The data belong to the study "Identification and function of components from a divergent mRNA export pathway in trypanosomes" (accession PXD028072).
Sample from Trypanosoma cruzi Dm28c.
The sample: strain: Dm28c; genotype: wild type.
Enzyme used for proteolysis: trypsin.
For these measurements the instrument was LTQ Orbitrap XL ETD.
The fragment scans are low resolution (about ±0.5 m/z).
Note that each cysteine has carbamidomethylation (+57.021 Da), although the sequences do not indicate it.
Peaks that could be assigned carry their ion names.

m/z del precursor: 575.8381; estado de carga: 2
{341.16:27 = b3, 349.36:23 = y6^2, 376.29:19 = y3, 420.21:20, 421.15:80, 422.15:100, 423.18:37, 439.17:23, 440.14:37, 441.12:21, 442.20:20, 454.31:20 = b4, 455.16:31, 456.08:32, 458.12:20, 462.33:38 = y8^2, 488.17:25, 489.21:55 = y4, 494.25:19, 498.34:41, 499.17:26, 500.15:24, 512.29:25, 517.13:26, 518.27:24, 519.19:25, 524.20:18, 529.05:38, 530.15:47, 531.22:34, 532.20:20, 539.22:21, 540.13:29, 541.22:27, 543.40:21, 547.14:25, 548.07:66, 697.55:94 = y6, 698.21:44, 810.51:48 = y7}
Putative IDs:
1. NLIIHAISNR (high)
Modified residues: none
Calculated monoisotopic mass: 1149.6618 Da
Mass error: -0.2 ppm
Bond coverage: 5 of 9
Species: Trypanosoma cruzi
Observed mass: 1149.662 Da
Order not shown by the fragments: N1-L2, H5-A6, S8-R10